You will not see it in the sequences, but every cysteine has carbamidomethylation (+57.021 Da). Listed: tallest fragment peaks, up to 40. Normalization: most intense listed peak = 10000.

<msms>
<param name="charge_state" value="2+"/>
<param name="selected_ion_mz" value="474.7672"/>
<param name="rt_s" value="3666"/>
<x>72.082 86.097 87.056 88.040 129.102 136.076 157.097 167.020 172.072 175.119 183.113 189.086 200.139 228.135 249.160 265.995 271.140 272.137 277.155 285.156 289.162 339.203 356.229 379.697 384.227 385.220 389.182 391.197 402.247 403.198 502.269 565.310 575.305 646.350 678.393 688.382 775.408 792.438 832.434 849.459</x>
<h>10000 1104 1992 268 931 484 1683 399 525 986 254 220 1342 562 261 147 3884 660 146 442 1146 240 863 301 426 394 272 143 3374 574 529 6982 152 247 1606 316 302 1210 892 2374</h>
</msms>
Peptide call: VGNLYINR
Confidence: confident, 99%
Molecular formula: C42H69N13O12 | Mass error: +1.0 ppm | Explained intensity: 92% | Cleavages seen: 7 of 7 | Source protein: Bifunctional protein PutA (putA, Q9I5F6) | Measured neutral mass: 947.520 Da
Ions assigned: 72.082 V immonium, 565.310 y4, 271.140 b3, 402.247 y3, 849.459 y7, 87.056 N immonium, 157.097 b2, 678.393 y5, 200.139 int(NL-CO), 792.438 y6, 289.162 y2, 86.097 L/I immonium, 175.119 y1, 129.102 a2, 832.434 y7-NH3, 356.229 a4, 272.137 y2-NH3, 228.135 int(NL), 172.072 int(GN), 136.076 Y immonium, 285.156 int(GNL), 384.227 b4, 385.220 y3-NH3, 775.408 y6-NH3, 249.160 int(LY-CO), 277.155 int(LY), 391.197 int(NLY)

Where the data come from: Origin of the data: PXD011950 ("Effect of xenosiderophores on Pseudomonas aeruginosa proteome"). Sample species: Pseudomonas aeruginosa PAO1. The digestion used trypsin. Instrument for these spectra: Q Exactive.